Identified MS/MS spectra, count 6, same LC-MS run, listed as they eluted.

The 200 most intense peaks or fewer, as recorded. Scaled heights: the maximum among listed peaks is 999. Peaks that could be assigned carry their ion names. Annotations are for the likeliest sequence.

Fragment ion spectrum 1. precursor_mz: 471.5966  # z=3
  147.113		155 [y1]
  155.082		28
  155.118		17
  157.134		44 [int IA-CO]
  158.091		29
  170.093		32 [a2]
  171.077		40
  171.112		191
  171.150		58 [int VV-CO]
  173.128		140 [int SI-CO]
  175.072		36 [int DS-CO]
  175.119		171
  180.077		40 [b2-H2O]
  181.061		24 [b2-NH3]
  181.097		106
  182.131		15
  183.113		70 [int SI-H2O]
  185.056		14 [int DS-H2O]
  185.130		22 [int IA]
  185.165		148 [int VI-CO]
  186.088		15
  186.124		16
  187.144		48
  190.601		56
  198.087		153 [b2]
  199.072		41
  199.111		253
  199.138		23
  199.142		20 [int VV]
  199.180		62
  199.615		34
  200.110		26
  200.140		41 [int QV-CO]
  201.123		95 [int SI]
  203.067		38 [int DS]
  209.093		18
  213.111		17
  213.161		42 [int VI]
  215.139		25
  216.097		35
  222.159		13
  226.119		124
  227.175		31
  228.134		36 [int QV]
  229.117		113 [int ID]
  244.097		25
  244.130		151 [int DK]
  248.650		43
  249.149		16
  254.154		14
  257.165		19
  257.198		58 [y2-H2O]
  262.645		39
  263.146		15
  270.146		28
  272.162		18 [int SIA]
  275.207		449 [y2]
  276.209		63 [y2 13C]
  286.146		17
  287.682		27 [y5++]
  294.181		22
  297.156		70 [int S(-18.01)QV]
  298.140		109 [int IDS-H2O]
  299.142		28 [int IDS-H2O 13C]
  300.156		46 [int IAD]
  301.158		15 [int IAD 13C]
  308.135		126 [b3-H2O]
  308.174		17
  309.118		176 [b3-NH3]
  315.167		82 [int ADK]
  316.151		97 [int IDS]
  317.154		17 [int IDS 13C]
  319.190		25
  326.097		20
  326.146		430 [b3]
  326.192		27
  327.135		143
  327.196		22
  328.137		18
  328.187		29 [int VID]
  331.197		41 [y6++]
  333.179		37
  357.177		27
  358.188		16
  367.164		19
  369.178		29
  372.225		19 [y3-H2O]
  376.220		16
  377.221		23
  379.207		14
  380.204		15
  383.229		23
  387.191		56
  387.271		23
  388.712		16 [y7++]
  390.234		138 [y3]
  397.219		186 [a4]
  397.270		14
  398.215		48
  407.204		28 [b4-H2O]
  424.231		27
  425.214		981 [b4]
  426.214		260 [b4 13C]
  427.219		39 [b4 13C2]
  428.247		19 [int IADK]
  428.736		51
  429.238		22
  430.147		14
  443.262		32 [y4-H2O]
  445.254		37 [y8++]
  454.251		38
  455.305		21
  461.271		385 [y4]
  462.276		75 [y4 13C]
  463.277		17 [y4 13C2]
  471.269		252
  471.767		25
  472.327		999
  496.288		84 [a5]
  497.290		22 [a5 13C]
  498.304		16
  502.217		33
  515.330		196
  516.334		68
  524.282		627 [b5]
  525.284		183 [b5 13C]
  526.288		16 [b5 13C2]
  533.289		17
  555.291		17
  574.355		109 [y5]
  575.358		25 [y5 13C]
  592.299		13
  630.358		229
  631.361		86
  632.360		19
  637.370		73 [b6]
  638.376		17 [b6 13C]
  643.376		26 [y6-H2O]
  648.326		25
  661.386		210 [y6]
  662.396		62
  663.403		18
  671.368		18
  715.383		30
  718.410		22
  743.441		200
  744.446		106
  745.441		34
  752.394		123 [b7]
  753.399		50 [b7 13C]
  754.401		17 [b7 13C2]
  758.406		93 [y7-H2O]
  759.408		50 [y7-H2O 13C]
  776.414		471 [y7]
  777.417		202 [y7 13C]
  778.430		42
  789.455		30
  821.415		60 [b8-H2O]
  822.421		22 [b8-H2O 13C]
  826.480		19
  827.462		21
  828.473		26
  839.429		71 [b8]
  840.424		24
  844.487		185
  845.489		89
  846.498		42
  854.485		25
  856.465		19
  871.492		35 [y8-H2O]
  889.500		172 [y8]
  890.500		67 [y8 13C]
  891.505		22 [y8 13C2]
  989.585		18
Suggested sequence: QS(-18.01)QVVIDSIADKK
Posterior probability: 85%
Also possible: none of these 15%
Monoisotopic mass: 1411.7671 Da | Cleavages seen: 11 of 12 | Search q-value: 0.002 | Source protein: Small ribosomal subunit protein bS20 (rpsT, Q1LJ99) | Neutral mass: 1411.768 Da | Order not fixed by the main ion series: Q1-S2

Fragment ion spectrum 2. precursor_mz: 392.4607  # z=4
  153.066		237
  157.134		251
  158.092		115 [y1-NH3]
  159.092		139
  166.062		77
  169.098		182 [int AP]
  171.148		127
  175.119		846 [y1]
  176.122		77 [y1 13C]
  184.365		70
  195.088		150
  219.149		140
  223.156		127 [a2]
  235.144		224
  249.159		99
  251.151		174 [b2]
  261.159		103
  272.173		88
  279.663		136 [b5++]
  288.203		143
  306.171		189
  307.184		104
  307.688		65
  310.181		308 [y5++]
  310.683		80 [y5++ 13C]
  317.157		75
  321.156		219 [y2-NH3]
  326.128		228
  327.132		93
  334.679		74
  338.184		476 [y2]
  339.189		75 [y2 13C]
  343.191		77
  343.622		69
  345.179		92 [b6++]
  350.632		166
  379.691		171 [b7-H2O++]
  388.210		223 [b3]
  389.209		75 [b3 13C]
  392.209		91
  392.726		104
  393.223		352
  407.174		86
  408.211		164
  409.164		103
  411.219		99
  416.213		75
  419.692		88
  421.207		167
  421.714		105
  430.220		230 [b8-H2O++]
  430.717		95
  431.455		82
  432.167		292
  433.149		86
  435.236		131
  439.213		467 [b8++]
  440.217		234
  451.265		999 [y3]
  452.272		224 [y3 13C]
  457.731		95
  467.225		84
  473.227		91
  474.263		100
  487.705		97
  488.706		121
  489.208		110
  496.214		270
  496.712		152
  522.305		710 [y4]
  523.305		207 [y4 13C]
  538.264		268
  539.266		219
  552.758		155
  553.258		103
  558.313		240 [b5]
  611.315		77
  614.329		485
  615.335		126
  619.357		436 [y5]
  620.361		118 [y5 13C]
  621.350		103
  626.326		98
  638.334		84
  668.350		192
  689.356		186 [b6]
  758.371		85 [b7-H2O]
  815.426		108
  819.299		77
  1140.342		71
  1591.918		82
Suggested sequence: IHHIGMSTAPALYR
Posterior probability: 99%
Monoisotopic mass: 1565.8137 Da | Cleavages seen: 10 of 13 | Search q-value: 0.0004 | Source protein: Extra-cytoplasmic Solute Receptor (bug, Q1LS60) | Neutral mass: 1565.814 Da | Order not fixed by the main ion series: I1-H2, I4-G5, S7-T8

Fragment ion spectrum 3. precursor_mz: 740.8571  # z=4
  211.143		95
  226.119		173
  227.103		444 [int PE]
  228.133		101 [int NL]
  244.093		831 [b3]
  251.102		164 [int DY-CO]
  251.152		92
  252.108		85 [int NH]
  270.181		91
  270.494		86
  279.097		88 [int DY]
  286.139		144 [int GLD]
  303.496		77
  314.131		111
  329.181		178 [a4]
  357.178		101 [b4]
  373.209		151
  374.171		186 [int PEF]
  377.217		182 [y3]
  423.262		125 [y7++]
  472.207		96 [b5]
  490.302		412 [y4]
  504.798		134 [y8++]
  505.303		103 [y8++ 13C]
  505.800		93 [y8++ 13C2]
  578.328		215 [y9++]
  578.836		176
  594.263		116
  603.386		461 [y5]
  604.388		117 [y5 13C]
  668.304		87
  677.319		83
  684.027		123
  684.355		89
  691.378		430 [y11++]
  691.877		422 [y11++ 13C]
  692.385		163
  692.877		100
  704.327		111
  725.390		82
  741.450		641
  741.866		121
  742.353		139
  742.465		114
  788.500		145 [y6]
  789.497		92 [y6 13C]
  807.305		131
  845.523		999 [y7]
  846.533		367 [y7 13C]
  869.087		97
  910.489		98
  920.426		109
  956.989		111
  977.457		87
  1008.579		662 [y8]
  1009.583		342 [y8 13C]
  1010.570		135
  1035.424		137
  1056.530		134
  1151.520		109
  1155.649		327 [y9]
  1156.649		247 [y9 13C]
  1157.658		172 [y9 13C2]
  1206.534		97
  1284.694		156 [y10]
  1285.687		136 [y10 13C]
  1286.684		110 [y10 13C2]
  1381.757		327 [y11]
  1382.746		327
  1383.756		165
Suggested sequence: DAGLDYYNHNLDTSPEFYGK(+57.02)IITTR
Posterior probability: 90%
Monoisotopic mass: 2959.3988 Da | Cleavages seen: 12 of 24 | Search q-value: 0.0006 | Source protein: Biotin synthase (bioB, Q1LS73) | Neutral mass: 2959.399 Da | Order not fixed by the main ion series: D1-G3, Y6-S14, T23-R25

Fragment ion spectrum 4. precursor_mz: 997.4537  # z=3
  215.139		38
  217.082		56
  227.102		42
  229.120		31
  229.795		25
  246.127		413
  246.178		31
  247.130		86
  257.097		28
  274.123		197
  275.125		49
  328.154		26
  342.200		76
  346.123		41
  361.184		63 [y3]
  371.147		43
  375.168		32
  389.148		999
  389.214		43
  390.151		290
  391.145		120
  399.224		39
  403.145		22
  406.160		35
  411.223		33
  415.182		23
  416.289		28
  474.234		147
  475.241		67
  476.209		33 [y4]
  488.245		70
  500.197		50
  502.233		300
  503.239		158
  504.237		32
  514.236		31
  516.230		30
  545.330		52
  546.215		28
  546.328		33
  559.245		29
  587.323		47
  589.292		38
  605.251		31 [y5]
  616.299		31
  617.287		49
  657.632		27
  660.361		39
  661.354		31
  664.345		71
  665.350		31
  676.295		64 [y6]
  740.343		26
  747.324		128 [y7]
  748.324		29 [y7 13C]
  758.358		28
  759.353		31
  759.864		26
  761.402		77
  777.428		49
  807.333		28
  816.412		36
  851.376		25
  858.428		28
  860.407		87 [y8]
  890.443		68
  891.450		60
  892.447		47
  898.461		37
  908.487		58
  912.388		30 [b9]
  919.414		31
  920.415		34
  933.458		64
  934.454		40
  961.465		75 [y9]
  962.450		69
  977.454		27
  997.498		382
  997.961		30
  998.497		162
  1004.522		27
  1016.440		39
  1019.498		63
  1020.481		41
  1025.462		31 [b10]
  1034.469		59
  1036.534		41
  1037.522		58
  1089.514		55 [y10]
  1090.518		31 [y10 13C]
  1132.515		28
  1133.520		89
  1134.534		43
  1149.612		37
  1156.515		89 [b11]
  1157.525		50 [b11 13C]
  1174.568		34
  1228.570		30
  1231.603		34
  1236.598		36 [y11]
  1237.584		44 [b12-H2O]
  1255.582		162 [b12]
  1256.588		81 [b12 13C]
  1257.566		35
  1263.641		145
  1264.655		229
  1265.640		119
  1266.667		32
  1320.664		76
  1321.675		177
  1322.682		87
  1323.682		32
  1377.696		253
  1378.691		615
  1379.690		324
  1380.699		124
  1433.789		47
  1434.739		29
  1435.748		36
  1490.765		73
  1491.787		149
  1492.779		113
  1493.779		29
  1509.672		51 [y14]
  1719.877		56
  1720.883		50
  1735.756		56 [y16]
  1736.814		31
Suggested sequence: N(+0.98)GPGYVGHELMVPETGDFQTLAAEDEGR
Posterior probability: 85%
Also possible: none of these 15%
Monoisotopic mass: 2989.3400 Da | Cleavages seen: 14 of 27 | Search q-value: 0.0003 | Source protein: 2Fe-2S (Rieske)cluster-containing dioxygenase large terminal subunit (Rmet_2618, Q1LK31) | Neutral mass: 2989.339 Da | Order not fixed by the main ion series: N1-E9, P13-E14, T15-D17, E26-R28

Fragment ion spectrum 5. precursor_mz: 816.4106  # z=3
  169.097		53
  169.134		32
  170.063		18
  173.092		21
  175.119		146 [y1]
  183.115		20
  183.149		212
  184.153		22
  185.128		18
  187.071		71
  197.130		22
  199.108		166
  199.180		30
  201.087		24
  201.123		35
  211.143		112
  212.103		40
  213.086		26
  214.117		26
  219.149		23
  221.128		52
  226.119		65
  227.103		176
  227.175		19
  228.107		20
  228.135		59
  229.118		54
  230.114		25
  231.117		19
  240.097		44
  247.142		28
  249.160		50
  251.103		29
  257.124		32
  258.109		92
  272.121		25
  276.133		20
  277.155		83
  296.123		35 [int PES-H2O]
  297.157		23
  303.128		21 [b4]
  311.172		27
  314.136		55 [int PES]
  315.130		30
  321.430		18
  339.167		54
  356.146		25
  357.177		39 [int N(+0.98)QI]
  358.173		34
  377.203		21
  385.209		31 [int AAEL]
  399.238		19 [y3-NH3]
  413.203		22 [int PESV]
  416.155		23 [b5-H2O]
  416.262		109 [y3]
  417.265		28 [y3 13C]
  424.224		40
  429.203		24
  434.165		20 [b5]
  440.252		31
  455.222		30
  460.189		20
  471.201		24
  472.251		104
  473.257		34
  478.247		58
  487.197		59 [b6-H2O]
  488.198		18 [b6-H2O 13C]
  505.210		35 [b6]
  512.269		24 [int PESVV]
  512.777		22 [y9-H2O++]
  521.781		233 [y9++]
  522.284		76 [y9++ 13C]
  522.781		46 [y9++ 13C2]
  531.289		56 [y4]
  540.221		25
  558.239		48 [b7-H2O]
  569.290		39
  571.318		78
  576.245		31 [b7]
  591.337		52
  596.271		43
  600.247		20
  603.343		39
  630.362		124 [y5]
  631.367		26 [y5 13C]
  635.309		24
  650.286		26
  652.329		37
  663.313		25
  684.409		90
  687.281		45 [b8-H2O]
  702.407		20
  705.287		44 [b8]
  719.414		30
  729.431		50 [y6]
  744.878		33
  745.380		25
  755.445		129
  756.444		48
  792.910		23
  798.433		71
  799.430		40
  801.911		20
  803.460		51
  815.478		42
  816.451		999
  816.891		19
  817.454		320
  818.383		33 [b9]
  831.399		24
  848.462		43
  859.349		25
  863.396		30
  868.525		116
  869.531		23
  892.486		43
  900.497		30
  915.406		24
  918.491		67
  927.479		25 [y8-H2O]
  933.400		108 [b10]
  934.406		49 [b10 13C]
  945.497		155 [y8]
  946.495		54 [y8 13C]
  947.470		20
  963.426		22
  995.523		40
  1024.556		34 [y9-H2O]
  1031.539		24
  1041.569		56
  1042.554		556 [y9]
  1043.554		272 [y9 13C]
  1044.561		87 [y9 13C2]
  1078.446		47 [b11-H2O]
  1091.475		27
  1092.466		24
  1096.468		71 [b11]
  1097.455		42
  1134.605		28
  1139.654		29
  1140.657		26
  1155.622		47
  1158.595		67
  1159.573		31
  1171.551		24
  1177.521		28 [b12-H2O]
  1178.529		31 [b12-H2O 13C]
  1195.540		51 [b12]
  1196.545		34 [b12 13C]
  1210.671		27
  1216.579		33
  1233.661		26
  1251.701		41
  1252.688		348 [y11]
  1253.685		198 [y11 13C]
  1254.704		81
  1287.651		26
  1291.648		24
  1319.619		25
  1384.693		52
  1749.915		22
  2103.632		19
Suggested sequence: SGGTMAAELDYVPLPESVVN(+0.98)QIR
Posterior probability: 98%
Monoisotopic mass: 2446.2050 Da | Cleavages seen: 16 of 22 | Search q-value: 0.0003 | Source protein: Phosphate-binding protein PstS (pstS, Q1LLB2) | Neutral mass: 2446.210 Da | Order not fixed by the main ion series: S1-T4, P13-L14, E16-S17, Q21-I22

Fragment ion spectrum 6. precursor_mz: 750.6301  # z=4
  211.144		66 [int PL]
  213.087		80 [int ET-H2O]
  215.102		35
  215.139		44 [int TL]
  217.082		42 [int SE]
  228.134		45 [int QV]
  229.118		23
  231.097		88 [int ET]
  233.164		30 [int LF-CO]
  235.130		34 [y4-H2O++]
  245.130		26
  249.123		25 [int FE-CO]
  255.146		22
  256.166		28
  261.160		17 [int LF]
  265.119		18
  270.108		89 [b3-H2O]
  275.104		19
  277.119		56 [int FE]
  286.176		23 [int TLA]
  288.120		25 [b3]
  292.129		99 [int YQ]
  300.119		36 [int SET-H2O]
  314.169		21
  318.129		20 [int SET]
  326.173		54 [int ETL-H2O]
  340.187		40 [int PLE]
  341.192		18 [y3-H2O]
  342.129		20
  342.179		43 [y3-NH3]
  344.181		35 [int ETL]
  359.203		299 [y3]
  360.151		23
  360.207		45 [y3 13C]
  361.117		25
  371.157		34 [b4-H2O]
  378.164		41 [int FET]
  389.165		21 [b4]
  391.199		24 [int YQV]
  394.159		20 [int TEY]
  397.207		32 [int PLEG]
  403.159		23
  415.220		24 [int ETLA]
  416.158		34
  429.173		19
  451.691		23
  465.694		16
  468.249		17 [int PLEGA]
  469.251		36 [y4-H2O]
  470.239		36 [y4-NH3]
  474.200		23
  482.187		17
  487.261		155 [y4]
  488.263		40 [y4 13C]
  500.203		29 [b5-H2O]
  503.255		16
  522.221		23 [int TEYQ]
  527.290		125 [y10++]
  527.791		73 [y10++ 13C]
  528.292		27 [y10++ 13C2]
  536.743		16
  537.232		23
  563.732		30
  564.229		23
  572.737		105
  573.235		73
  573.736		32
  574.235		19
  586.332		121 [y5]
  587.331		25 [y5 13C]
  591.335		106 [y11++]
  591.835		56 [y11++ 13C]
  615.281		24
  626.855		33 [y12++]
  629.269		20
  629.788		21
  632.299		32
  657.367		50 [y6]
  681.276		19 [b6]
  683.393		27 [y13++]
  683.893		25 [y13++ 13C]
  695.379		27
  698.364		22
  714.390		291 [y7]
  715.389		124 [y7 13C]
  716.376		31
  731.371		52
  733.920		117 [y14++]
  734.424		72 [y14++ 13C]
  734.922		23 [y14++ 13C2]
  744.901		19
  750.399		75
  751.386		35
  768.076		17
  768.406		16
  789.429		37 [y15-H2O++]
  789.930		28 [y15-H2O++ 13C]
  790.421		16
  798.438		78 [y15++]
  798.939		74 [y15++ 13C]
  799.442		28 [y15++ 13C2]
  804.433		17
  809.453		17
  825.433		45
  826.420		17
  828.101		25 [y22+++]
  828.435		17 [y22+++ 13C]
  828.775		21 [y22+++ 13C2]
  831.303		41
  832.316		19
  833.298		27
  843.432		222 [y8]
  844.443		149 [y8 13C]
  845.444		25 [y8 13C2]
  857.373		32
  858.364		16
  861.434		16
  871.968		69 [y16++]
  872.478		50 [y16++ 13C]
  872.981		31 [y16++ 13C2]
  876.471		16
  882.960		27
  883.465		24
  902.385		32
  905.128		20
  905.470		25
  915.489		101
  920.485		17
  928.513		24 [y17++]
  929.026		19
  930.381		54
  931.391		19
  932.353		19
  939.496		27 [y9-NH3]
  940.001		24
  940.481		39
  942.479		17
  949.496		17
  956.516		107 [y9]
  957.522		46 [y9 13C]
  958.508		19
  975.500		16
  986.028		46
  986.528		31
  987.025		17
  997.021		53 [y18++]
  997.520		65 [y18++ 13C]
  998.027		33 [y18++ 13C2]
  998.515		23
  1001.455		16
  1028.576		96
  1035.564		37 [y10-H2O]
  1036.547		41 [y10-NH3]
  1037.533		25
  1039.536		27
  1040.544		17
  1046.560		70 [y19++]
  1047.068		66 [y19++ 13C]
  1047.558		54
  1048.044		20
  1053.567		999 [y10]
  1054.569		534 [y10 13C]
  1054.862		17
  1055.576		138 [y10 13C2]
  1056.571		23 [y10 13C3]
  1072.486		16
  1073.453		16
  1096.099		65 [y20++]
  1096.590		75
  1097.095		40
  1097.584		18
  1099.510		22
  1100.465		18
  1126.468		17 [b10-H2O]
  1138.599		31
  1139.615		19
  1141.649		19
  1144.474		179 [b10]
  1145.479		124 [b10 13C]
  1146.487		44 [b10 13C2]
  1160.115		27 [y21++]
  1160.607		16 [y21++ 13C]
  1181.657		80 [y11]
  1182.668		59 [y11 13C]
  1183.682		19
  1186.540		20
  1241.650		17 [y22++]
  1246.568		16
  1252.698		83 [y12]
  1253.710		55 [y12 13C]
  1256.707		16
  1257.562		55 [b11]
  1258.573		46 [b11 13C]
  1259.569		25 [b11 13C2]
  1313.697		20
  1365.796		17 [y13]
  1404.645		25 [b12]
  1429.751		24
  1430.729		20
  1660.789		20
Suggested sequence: ASETEYQVVDLFETLAKPLEGAVQPSR + a sodium ion in place of a proton (+21.982 Da) (site open)
Posterior probability: 90%
Source protein: Protein-L-isoaspartate O-methyltransferase (pcm, Q1LJU4) | Neutral mass: 2998.491 Da

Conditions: The origin of the sample is Cupriavidus metallidurans CH34. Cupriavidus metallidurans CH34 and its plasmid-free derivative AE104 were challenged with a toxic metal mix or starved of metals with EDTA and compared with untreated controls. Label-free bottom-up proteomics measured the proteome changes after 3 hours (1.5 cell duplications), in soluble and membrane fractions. Sample conditions: medium: Tris-buffered mineral salt medium with sodium gluconate. Digestion enzyme: trypsin. The mass spectrometer used was Orbitrap Exploris 480, with HCD as the fragmentation method.